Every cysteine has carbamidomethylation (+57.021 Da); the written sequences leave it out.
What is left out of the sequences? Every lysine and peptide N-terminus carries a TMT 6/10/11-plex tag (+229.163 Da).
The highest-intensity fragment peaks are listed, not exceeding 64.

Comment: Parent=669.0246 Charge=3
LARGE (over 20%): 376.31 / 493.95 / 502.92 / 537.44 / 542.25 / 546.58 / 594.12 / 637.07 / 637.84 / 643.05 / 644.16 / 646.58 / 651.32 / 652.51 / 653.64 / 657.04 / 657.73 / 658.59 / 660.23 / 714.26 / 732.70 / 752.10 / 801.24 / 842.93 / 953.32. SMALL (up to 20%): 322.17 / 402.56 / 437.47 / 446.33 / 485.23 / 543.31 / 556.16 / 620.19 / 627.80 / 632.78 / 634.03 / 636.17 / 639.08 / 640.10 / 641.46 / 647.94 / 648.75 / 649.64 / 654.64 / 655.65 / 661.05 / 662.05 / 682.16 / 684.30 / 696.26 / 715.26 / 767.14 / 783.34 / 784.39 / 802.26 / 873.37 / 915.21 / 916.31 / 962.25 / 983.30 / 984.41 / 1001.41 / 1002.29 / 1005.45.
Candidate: EAFVQSISLSATGYFR - very strong
Chemical formula: C89[13C]4H142N21[15N]O27
Calculated mass: 2004.0519 Da
Error: +0.0 ppm
Intensity explained: 36%
Cleavages seen: 8 of 15
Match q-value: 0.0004
Source protein: Aldehyde oxidase 3 (Aox3, G3X982)
Location: 1124-1139
Neutral mass: 2004.052 Da
Order not shown by the fragments: E1-I7, F15-R16
Peak labels: 322.17 = y2; 485.23 = y3; 542.25 = y4; 643.05 = y5; 714.26 = y6; 801.24 = y7; 1001.41 = y9; 546.58 = b8^2+; 646.58 = b10^2+; 732.70 = b12^2+; 696.26 = y6-18; 873.37 = b6-18; 537.44 = b8-18^2+; 752.10 = b13-18^2+; 543.31 = y4 isotope; 715.26 = y6 isotope; 802.26 = y7 isotope

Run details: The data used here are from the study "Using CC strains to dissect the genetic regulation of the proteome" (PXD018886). This sample is of Mus musculus origin. The sample: material: liver; strain: Collaborative Cross inbred strains (mixed); mixed: 10 Collaborative Cross mice of both sexes plus pooled reference channel. The sample was digested using trypsin. Setup: Orbitrap Fusion Lumos, CID. Fragment masses are of low resolution, good to about 0.5 m/z.